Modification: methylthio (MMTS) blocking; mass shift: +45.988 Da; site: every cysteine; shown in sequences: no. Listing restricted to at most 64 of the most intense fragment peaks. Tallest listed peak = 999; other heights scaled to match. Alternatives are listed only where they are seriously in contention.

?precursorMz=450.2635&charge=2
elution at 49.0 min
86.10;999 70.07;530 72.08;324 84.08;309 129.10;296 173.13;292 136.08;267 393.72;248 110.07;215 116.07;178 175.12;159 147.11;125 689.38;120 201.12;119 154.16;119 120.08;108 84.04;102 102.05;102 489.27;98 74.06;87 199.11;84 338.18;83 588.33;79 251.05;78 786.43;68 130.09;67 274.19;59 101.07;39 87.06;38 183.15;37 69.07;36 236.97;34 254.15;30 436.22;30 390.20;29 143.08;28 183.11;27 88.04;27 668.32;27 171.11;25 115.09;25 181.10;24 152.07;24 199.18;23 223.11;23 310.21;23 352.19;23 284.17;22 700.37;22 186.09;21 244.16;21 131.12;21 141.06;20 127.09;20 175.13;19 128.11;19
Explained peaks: 86.10 [immonium L/I] | 70.07 [immonium P] | 72.08 [immonium V] | 84.08 [immonium K-NH3] | 129.10 [y1-H2O] | 173.13 [TV-CO internal] | 393.72 [y7^2+] | 147.11 [y1] | 689.38 [y6] | 201.12 [TV internal] | 84.04 [immonium Q-NH3] | 489.27 [y4] | 74.06 [immonium T] | 199.11 [PT internal] | 588.33 [y5] | 786.43 [y7] | 130.09 [y1-NH3] | 101.07 [immonium Q] | 183.15 [a2] | 390.20 [y3] | 183.11 [TV-H2O internal] | 88.04 [immonium D] | 171.11 [PT-CO internal] | 181.10 [PT-H2O internal]
Possible identities:
1. IPTVVQDK 0.99
Mods: none | Chemical formula: C40H70N10O13 | Mass error: +0.1 ppm | Intensity explained: 68% | Bonds covered: 6 of 7 | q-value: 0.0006 | Source protein: Carboxypeptidase S (CPS1, P27614) | Position in protein: 100-107 | Precursor neutral mass: 898.512 Da

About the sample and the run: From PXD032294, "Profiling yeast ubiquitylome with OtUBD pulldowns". The biological material was derived from Saccharomyces cerevisiae. Sample conditions: material: whole cell lysate, affinity pulldown eluate; medium: YPD; time: mid-exponential phase. The sample was digested using trypsin. Source instrument: Q Exactive.